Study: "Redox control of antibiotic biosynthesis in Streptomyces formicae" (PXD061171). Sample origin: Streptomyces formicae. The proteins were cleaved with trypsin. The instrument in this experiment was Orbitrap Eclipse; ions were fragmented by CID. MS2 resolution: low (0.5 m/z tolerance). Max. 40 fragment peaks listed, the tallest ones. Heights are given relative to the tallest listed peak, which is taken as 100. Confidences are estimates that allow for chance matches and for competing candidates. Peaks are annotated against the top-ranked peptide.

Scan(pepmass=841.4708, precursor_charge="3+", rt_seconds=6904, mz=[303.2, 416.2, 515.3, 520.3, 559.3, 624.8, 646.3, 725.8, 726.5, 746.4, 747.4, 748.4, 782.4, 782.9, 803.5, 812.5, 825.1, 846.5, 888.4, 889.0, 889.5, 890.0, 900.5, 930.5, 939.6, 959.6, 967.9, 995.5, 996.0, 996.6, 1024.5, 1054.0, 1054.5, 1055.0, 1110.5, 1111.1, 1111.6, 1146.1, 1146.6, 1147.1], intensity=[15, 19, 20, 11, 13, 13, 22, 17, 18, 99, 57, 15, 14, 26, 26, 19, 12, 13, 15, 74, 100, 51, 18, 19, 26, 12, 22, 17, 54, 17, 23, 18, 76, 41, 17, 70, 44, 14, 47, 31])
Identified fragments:
| m/z | ion |
|---|---|
| 303.2 | y3 |
| 416.2 | y4 |
| 515.3 | y5 |
| 520.3 | b3 |
| 624.8 | b11-H2O 2+ |
| 646.3 | y6 |
| 746.4 | b5 |
| 747.4 | y7 |
| 748.4 | y7 13C |
| 782.9 | b14 2+ |
| 846.5 | y8 |
| 888.4 | b16 2+ |
| 889.5 | y18 2+ |
| 900.5 | b7 |
| 959.6 | y9 |
| 995.5 | b18-H2O 2+ |
| 1054.0 | b19 2+ |
| 1054.5 | b9 |
| 1111.1 | b20 2+ |
| 1146.6 | b21 2+ |
Sequences that fit:
- (+304.21)-GGTPEPGPGPDLALLVTMVLAGR: 99%
Modified residues: a TMTpro tag on the N-terminus
Formula: C106[13C]7H189N27[15N]2O33S
Calculated monoisotopic mass: 2521.3899 Da
Intensity explained: 55%
Bond coverage: 12 of 22
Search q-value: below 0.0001
Organism: Streptomyces formicae
Neutral mass: 2521.391 Da
Stretches of unproven order: G1-T3, P4-E5, P6-G7, P8-G9, P10-L14, G22-R23